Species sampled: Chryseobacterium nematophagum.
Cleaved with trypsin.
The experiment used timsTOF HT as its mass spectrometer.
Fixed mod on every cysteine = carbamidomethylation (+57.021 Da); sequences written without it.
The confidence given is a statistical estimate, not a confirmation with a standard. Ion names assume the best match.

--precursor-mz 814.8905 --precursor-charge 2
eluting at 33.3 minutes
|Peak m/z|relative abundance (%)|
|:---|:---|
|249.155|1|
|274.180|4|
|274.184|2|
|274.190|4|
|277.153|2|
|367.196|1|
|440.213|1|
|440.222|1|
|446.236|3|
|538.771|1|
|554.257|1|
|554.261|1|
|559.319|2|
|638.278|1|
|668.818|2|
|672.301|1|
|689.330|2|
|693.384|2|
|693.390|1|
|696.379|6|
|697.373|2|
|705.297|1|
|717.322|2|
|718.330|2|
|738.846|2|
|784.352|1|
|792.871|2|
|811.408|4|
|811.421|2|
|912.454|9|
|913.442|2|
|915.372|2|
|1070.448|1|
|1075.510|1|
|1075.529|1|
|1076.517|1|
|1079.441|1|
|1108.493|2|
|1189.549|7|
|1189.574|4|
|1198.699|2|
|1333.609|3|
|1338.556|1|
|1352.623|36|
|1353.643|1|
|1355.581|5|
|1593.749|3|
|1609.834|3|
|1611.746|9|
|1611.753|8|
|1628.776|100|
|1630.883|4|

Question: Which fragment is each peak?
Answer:
| m/z | ion |
|---|---|
| 274.190 | y2 |
| 446.236 | y4 |
| 559.319 | y5 |
| 696.379 | y6 |
| 811.408 | y7 |
| 912.454 | y8 |
| 1075.510 | y9 |
| 1189.549 | y10 |
| 1352.623 | y11 |
| 277.153 | b2 |
| 440.222 | b3 |
| 554.261 | b4 |
| 717.322 | b5 |
| 1070.448 | b8 |
| 1355.581 | b11 |
| 915.372 | b7-H2O |
| 1338.556 | b11-NH3 |
| 249.155 | a2 |
| 689.330 | a5 |
| 1628.776 | parent |
| 1076.517 | y9 13C |

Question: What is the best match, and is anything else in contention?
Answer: YIYNYTDHLGN[Deamidated]VR
Confidence: 0.99
Next best: none found